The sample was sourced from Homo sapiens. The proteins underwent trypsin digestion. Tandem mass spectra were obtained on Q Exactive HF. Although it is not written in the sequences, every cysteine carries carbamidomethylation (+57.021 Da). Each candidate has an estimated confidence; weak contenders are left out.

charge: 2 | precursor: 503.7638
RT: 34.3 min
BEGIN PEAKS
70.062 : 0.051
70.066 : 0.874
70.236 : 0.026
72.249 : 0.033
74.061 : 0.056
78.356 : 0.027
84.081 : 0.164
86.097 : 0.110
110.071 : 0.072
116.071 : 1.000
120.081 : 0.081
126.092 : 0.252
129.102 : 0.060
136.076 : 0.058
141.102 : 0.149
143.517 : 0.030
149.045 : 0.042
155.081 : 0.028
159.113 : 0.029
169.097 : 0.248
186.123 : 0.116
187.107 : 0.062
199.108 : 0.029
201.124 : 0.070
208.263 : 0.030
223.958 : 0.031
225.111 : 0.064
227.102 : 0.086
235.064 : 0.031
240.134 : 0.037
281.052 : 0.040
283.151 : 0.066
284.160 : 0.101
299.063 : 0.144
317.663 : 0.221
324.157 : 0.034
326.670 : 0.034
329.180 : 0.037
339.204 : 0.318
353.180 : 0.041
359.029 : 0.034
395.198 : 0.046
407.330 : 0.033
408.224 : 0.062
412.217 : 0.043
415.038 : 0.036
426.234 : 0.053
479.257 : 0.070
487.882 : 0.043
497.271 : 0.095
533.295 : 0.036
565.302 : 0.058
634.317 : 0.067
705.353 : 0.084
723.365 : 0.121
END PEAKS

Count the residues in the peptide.
Residue count: 10.

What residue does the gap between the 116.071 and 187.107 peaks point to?
They sit 71.036 apart, and that matches alanine (A) (residue mass 71.037).

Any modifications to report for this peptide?
Yes, it is modified: acetylation on K5.

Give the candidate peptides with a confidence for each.
1) PEPAK[Acetyl]SAPAP	99%

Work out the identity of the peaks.
116.07 y1
187.11 y2
284.16 y3
227.10 b2
324.16 b3
395.20 b4
565.30 b5
283.15 b5++
326.67 b6++
723.37 b7
169.10 y2-H2O
634.32 b6-H2O
317.66 b6-H2O++
705.35 b7-H2O
353.18 b7-H2O++
199.11 a2
240.13 APA internal
329.18 AK[Acetyl]S internal
339.20 PAK[Acetyl] internal
426.23 PAK[Acetyl]S internal
497.27 PAK[Acetyl]SA internal
70.07 P immonium
126.09 K(ac)-NH3 immonium

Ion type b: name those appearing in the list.
b2, b3, b4, b5, b6 and b7.